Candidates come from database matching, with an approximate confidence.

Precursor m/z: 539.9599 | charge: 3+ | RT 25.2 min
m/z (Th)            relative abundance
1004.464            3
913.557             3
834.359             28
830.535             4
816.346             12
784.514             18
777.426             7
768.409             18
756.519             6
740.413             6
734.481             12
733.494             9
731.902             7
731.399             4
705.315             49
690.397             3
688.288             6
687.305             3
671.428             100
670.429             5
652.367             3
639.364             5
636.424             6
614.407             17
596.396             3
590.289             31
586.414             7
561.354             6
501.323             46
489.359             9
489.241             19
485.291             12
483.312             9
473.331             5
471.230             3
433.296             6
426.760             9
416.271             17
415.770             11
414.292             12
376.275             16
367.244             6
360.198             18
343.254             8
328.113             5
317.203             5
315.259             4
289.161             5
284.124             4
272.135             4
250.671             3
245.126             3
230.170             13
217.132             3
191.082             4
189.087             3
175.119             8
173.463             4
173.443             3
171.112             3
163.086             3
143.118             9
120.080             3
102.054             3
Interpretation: (+229.16)-LASIGLEN(+0.98)TEANR
Confidence in the match: 99%
Modifications: a TMT 6/10/11-plex tag on the N-terminus and deamidation on N8; Chemical formula: C65[13C]4H117N18[15N]O25; Calculated monoisotopic mass: 1616.8573 Da; Intensity explained: 67%; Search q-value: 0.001; Observed mass: 1616.858 Da; Residues the ladder does not order: none
Annotated peaks: 175.119: y1; 289.161: y2; 360.198: y3; 489.241: y4; 245.126: y4 2+; 590.289: y5; 705.315: y6; 834.359: y7; 1004.464: y9; 343.254: b1; 414.292: b2; 501.323: b3; 614.407: b4; 671.428: b5; 784.514: b6; 913.557: b7; 272.135: y2-NH3; 471.230: y4-H2O; 687.305: y6-H2O; 688.288: y6-NH3; 816.346: y7-H2O; 483.312: b3-H2O; 596.396: b4-H2O; 315.259: a1; 473.331: a3; 586.414: a4; 756.519: a6; 143.118: internal IG-CO; 171.112: internal IG; 102.054: immonium E; 230.170: tag ion

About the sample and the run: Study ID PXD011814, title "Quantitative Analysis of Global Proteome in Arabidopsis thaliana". The sample is from Arabidopsis thaliana. Recorded for this sample: material: seedling. Proteins were cut into peptides with trypsin. Acquisition: HCD on Q Exactive.